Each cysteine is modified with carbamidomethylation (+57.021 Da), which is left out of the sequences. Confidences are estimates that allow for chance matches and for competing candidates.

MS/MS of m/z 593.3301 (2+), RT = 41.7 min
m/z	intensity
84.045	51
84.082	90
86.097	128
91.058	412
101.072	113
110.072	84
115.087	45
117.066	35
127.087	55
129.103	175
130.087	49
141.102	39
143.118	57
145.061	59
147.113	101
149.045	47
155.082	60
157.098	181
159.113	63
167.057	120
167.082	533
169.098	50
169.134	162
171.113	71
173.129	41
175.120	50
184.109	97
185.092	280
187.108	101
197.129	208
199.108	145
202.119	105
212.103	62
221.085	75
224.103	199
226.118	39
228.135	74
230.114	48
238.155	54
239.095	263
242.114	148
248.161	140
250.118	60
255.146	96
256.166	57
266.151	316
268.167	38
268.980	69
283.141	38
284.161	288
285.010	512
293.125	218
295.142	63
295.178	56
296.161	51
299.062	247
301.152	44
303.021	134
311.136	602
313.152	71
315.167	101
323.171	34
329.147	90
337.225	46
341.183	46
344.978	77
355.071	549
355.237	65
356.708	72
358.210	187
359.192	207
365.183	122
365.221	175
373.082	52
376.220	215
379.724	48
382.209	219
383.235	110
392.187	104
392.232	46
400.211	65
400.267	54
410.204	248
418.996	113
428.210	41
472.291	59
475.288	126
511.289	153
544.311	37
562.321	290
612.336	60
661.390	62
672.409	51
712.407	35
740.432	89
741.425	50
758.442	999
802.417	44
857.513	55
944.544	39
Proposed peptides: {"SGPSVPVSVQTK": 0.99}
Monoisotopic mass: 1184.6401 Da; Mass error: +4.7 ppm; Intensity explained: 42%; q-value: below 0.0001; Protein: WW domain-binding protein 11 (WBP11, Q9Y2W2); Residues: 615-626; Taxon: Homo sapiens; Neutral mass: 1184.646 Da
Interpreted peaks: 84.045 is imm(Q-NH3); 84.082 is imm(K-NH3); 101.072 is imm(Q); 117.066 is a2; 129.103 is y1-H2O; 130.087 is y1-NH3; 145.061 is b2; 147.113 is y1; 224.103 is b3-H2O; 242.114 is b3; 248.161 is y2; 266.151 is internal PSV-H2O; 284.161 is internal PSV; 301.152 is a4; 311.136 is b4-H2O; 315.167 is internal SVQ; 329.147 is b4; 341.183 is internal GPSV; 358.210 is y3-H2O; 359.192 is y3-NH3; 376.220 is y3; 379.724 is y7++; 410.204 is b5-H2O; 475.288 is y4; 511.289 is internal PVSVQ; 544.311 is y5-H2O; 562.321 is y5; 612.336 is internal PVSVQT; 661.390 is y6; 740.432 is y7-H2O; 758.442 is y7; 857.513 is y8; 944.544 is y9

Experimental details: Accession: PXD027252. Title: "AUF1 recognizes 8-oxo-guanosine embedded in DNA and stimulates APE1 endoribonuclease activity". Biological source: Homo sapiens. The proteins had been digested by trypsin. MS2 spectra: HCD, acquired on Q Exactive.